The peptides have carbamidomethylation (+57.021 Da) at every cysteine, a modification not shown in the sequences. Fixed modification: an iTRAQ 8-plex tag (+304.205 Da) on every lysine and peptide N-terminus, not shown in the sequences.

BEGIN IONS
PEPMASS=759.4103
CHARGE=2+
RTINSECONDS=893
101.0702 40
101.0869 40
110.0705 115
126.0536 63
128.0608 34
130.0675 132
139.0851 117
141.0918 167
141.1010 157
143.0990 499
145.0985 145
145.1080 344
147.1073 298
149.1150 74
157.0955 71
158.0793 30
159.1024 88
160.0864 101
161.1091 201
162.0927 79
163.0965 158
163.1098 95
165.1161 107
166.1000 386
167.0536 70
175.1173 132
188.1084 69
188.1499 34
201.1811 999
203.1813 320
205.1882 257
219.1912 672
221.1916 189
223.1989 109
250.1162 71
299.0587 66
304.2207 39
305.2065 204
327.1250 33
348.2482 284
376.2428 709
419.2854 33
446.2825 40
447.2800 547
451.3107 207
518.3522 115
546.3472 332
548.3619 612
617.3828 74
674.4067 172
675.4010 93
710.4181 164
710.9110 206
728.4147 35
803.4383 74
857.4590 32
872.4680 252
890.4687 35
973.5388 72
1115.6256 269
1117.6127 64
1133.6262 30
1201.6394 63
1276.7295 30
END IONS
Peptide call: AAVQES[Phospho]PK
Certainty: near certain
Modifications: phosphorylation on S6
Formula: C49[13C]14H109N16[15N]2O22P
Precursor mass error: -3.4 ppm
Explained intensity: 34%
Bonds covered: 7 of 7
Identified fragments:
451.3107	y1+
548.3619	y2+
376.2428	b1+
447.2800	b2+
546.3472	b3+
674.4067	b4+
803.4383	b5+
617.3828	y3-H3PO4+
973.5388	y6-H3PO4+
872.4680	b6-H3PO4+
348.2482	a1+
419.2854	a2+
518.3522	a3+
710.4181	precursor-H3PO4++
101.0702	immonium Q
305.2065	cleaved tag

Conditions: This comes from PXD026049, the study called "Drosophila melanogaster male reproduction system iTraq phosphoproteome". Derived from Drosophila melanogaster. The sample: material: male reproductive system (testis, accessory gland, ejaculatory duct, ejaculatory bulb); extract: TiO2 phosphopeptide enrichment; mixed conditions: Wolbachia wMel-infected and uninfected males, 3 replicates each. The protease here was trypsin. How were the spectra acquired? On Q Exactive HF, using HCD.